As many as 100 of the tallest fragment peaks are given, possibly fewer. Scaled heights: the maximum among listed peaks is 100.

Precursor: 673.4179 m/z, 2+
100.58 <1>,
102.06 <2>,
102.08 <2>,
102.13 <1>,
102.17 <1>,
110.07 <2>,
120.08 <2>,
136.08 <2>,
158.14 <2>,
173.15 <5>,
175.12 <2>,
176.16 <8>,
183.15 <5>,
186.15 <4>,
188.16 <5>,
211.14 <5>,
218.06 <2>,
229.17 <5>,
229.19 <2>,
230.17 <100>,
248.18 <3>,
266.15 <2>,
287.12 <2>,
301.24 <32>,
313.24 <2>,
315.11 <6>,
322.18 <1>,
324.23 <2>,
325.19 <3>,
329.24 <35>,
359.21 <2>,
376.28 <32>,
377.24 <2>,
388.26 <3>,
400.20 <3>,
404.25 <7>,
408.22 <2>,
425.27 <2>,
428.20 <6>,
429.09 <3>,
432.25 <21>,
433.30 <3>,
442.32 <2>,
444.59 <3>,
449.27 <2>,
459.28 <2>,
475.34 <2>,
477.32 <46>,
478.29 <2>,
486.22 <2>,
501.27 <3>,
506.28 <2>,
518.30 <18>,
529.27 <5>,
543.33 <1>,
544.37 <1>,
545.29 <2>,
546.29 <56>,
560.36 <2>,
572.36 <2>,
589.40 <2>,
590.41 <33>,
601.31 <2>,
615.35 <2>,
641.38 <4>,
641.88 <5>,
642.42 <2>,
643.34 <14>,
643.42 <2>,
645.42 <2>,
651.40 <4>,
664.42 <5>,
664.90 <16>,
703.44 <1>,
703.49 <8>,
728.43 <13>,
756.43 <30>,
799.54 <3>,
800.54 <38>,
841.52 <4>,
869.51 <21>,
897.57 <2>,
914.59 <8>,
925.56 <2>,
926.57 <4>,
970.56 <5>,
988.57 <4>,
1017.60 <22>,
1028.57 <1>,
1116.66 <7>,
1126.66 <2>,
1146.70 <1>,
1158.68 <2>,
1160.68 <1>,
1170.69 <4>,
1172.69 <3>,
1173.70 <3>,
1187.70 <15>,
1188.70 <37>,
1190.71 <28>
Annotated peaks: 376.28 -> y1 +K[+229.1629], 477.32 -> y2 +T, 590.41 -> y3 +I, 703.49 -> y4 +I, 800.54 -> y5 +P, 914.59 -> y6 +N, 1017.60 -> y7 +C, 329.24 -> b1 +[+229.1629]-V, 432.25 -> b2 +C, 546.29 -> b3 +N, 643.34 -> b4 +P, 756.43 -> b5 +I, 869.51 -> b6 +I, 970.56 -> b7 +T, 897.57 -> y6-NH3, 529.27 -> b3-NH3, 301.24 -> a1, 404.25 -> a2, 518.30 -> a3, 615.35 -> a4, 728.43 -> a5, 841.52 -> a6, 664.42 -> prec-H2O++, 664.90 -> prec-NH3++, 183.15 -> internal PI-CO, 211.14 -> internal PI, 218.06 -> internal CN, 315.11 -> internal CNP, 324.23 -> internal PII, 325.19 -> internal NPI, 425.27 -> internal PIIT, 428.20 -> internal CNPI, 230.17 -> tag ion
First choice: [+229.1629]-VCNPIITK[+229.1629]
Reliability: very strong, 99%
Competing matches: none in contention
Modified residues: a TMT 6/10/11-plex tag on the N-terminus and a TMT 6/10/11-plex tag on K8; Formula: C55[13C]8H110N12[15N]2O15S; Mass error: +0.6 ppm; Bond coverage: 7 of 7; Precursor neutral mass: 1344.821 Da

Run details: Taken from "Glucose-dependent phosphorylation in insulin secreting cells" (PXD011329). This one is from Rattus norvegicus. The sample: strain: INS-1E; material: cell lysate; medium: Krebs-Ringer bicarbonate HEPES buffer; multiplexed conditions: high glucose 16.7 mM and low glucose 2.5 mM at 5, 30 and 60 min. Proteolysis: trypsin. For these measurements the instrument was LTQ Orbitrap Elite.